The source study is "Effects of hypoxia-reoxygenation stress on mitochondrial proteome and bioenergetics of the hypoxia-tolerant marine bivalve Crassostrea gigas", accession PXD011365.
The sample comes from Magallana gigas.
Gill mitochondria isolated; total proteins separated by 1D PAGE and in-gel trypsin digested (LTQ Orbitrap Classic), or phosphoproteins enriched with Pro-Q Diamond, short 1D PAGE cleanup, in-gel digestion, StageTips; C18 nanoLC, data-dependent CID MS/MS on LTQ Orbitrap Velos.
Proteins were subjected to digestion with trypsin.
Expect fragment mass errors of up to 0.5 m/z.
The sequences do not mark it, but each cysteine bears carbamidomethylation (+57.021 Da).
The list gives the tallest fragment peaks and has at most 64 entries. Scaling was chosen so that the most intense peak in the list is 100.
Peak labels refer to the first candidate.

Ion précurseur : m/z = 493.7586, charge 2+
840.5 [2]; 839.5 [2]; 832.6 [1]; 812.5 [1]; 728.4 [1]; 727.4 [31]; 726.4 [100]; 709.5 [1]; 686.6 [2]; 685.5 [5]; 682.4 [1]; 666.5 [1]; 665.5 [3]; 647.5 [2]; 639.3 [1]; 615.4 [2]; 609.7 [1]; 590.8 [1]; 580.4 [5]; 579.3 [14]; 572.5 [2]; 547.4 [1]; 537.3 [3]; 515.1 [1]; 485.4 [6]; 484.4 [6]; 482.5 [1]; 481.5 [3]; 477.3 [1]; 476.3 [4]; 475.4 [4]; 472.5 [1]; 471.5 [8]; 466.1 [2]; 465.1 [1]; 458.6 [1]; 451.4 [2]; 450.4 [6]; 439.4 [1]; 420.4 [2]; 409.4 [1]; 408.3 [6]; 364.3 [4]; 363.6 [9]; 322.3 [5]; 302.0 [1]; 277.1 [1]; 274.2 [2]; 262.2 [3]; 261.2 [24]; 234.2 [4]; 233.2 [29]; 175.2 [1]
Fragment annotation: 726.4 y5 | 727.4 y5+i | 233.2 a2 | 261.2 b2 | 579.3 y4 | 363.6 y5(2+) | 408.3 b3 | 450.4 y3 | 580.4 y4+i | 322.3 y2 | 537.3 b4 | 665.5 b5 | 451.4 y3+i | 666.5 b5+i | 409.4 b3+i
Best candidate: FLFEQFR
Match probability: 0.99
Next best: none in contention
Mods: none
Chemical formula: C49H67N11O11
Matched intensity: 74%
Cleavages seen: 4 of 6
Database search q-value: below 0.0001